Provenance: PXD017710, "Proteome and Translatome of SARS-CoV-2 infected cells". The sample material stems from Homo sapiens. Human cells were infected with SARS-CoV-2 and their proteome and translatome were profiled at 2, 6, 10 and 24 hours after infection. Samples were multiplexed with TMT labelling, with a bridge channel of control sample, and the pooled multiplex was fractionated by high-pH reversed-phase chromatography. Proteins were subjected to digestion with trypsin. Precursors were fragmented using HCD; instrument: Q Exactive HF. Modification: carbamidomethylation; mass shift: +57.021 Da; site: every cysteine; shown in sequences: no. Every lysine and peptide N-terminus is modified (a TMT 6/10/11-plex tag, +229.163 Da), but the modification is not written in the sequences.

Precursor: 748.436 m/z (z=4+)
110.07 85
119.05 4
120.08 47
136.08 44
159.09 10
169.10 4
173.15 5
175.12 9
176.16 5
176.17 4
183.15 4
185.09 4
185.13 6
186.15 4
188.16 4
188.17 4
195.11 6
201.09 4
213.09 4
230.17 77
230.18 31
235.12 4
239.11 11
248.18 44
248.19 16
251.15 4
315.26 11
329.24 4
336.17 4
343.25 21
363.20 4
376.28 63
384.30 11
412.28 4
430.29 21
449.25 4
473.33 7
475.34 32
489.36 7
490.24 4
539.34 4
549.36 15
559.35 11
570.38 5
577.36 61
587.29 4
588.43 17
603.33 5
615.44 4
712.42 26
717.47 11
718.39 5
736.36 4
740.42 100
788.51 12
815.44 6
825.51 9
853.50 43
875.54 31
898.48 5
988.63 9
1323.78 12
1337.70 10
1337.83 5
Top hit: ISFYIPPPATHTLPTHLSAEIVK (almost certain, 99%)
PTMs: only the fixed ones | Chemical formula: C136[13C]8H226N30[15N]2O36 | Matched intensity: 76% | Backbone bonds with an ion: 13 of 22 | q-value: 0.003 | Source protein: Guanine nucleotide-binding protein-like 3-like protein (GNL3L, Q9NVN8) | Protein's organism: Homo sapiens | Residues whose order the peaks leave open: P6-L13, P14-H16
Peak annotations: 110.07: imm. H | 120.08: imm. F | 136.08: imm. Y | 169.10: internal PA | 195.11: internal PP | 201.09: internal AE | 230.17: intact tag | 239.11: internal TH | 251.15: internal HL | 315.26: a1+ | 336.17: internal PTH | 343.25: b1+ | 363.20: internal PPPA | 376.28: y1+ | 412.28: b2-H2O+ | 430.29: b2+ | 449.25: internal HTLP | 475.34: y2+ | 549.36: a3+ | 559.35: b3-H2O+ | 577.36: b3+ | 588.43: y3+ | 712.42: a4+ | 717.47: y4+ | 740.42: b4+ | 788.51: y5+ | 825.51: a5+ | 853.50: b5+ | 875.54: y6+ | 988.63: y7+ | 1323.78: y10+